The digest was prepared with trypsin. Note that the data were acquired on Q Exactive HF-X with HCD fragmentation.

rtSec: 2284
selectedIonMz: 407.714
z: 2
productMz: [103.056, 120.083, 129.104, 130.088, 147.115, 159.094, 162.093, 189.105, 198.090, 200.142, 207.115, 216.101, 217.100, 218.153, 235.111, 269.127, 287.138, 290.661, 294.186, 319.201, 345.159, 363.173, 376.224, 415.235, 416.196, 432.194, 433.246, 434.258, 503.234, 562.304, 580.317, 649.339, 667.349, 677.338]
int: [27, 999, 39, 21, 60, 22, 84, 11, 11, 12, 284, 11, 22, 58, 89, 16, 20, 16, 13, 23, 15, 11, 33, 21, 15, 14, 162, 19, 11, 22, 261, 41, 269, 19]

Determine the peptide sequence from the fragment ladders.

Precursor m/z 407.714 at 2+ works out to 813.413 Da neutral mass.

The y ladder begins at 19.018 (water plus a proton) and is read from the C-terminus:
y1 147.115: +128.097 = K
y2 218.153: +71.038 = A
y3 319.201: +101.048 = T
y4 376.224: +57.023 = G
y5 433.246: +57.022 = G
y6 580.317: +147.071 = F
y7 667.349: +87.032 = S
Step from the last y ion to MH+: 147.07 = F

The peptide assignment is FSFGGTAK, for which the calculated mass is 813.402 Da.

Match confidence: near certain
Matched peaks:
Imm-F: 120.083
y1-H2O: 129.104
y1-NH3: 130.088
y1: 147.115
internal GGT-H2O: 198.090
y2-H2O: 200.142
a2: 207.115
internal GGT: 216.101
b2-H2O: 217.100
y2: 218.153
b2: 235.111
internal GGTA: 287.138
y6^2+: 290.661
y3: 319.201
internal FGGT: 363.173
y4: 376.224
y5-H2O: 415.235
y5: 433.246
y6-H2O: 562.304
y6: 580.317
y7-H2O: 649.339
y7: 667.349